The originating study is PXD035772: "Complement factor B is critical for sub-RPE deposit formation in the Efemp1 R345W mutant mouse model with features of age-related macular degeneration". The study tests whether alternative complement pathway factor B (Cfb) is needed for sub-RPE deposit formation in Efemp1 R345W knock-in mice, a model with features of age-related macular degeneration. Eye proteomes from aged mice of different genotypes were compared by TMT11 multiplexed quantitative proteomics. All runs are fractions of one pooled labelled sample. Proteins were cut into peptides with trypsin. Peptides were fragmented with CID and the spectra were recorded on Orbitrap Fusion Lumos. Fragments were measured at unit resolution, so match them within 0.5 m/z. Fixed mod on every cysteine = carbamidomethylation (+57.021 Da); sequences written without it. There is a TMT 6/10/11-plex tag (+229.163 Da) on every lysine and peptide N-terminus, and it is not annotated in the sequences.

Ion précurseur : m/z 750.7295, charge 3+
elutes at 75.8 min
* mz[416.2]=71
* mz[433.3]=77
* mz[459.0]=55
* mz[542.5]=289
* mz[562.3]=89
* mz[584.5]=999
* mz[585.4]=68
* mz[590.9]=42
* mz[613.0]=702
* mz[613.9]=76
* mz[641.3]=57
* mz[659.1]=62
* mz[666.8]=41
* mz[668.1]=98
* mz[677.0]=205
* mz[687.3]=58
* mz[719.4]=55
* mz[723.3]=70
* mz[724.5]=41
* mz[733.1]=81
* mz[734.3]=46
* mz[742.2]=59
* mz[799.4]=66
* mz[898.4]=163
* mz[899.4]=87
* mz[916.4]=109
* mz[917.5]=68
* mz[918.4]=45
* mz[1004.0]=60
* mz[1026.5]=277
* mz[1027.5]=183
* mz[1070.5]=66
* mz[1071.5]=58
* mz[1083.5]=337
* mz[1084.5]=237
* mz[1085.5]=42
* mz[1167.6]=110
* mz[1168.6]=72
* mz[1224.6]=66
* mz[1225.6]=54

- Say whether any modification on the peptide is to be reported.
  No, nothing to report.

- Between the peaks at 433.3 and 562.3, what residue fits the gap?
  A difference of 129.0 is observed; it matches glutamate (E), residue mass 129.0.

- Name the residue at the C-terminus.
  K = lysine.

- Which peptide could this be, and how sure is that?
  GEPGATGVQGPPGPAGEEGK
Conf.: 99%

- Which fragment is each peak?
  433.3 → y2
562.3 → y3
916.4 → y7
459.0 → y7(2+)
1070.5 → y9
1167.6 → y10
584.5 → y10(2+)
1224.6 → y11
613.0 → y11(2+)
677.0 → y12(2+)
416.2 → b2
641.3 → b5
799.4 → b7
898.4 → b8
1026.5 → b9
1083.5 → b10
542.5 → b10(2+)
590.9 → b11(2+)
668.1 → b13(2+) or y12-H2O(2+)
917.5 → y7 M+1
1027.5 → b9 M+1
1084.5 → b10 M+1
1168.6 → y10 M+1
1225.6 → y11 M+1